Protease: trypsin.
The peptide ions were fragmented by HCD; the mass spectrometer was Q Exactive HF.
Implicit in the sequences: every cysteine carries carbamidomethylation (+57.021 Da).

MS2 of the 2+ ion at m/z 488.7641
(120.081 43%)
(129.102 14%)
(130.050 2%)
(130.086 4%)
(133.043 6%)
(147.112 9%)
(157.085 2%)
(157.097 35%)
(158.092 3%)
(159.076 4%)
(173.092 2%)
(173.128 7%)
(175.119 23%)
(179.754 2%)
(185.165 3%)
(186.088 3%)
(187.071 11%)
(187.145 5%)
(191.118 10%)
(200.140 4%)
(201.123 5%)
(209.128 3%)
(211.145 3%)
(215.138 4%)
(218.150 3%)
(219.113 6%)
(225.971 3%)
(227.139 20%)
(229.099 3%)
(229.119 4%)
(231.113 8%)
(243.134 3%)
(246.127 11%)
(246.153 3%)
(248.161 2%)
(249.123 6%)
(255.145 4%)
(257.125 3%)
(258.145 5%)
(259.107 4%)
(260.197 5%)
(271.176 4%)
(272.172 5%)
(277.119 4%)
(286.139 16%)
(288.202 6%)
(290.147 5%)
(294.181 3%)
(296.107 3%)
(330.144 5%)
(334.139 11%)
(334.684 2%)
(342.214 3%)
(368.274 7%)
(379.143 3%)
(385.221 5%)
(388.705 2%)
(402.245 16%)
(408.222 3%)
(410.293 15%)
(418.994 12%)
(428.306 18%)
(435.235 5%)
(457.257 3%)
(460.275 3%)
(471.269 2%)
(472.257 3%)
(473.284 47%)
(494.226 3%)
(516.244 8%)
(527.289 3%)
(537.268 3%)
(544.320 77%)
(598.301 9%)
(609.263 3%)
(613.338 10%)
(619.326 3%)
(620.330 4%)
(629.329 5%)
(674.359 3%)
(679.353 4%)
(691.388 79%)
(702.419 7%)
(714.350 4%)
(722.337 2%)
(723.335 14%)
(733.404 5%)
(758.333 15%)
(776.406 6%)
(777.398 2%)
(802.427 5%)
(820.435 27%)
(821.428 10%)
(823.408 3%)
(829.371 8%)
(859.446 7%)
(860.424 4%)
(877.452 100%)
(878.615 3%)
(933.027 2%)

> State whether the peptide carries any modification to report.
No reportable modification.

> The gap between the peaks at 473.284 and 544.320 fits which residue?
Gap 71.036: alanine (A), residue mass 71.037.

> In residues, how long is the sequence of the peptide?
It contains 9 residues.

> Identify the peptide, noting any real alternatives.
  VGEFAANIR: 0.99

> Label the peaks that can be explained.
mz,ion
120.081,immonium F
129.102,a2
157.097,b2
158.092,y1-NH3
159.076,internal GE-CO
175.119,y1
186.088,internal AN
187.071,internal GE
191.118,internal FA-CO
219.113,internal FA
249.123,internal EF-CO
257.125,internal AAN
258.145,a3
259.107,internal EF-H2O
271.176,y2-NH3
277.119,internal EF
286.139,b3
288.202,y2
334.139,internal GEF
385.221,y3-NH3
402.245,y3
473.284,y4
527.289,y5-NH3
544.320,y5
674.359,y6-NH3
691.388,y6
802.427,y7-H2O
820.435,y7
859.446,y8-H2O
860.424,y8-NH3
877.452,y8

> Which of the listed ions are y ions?
y1, y2, y3, y4, y5, y6, y7 and y8.

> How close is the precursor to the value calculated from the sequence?
The calculated m/z comes out at 488.7642, for an error of -0.1 ppm.